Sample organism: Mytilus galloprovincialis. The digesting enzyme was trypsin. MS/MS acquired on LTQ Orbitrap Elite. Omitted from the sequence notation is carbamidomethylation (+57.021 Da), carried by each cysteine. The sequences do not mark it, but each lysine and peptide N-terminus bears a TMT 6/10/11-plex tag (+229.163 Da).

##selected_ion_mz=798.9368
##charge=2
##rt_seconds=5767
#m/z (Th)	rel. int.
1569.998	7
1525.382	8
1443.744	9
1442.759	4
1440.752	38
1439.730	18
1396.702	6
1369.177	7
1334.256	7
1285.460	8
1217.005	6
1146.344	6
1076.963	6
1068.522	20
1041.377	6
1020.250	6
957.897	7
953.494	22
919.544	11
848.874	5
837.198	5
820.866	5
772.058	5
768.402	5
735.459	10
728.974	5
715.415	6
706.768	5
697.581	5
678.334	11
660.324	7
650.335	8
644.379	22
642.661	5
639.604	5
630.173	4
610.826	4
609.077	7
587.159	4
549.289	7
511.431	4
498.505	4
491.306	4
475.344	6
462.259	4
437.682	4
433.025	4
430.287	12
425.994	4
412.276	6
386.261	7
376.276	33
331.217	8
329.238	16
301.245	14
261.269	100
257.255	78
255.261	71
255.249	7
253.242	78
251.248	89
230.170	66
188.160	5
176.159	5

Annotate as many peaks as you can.
* 230.170 = intact tag
* 301.245 = a1
* 329.238 = b1
* 376.276 = y1
* 412.276 = b2-H2O
* 430.287 = b2
* 491.306 = y2
* 644.379 = b4
* 715.415 = b5
* 768.402 = y5
* 953.494 = y7
* 1068.522 = y8

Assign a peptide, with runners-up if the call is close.
1. VTVN(+0.98)ANYGGDK - 0.99

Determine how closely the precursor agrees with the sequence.
theoretical_mz=798.9353; error=+1.9 ppm.

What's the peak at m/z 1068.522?
For m/z 1068.522, the assignment is y8: the last 8 residues (NANYGGDK), charge 1+.

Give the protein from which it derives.
Transglutaminase-like domain-containing protein (MGAL_10B086807, A0A8B6H439), residues 1285 to 1295.

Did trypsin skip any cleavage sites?
No missed sites.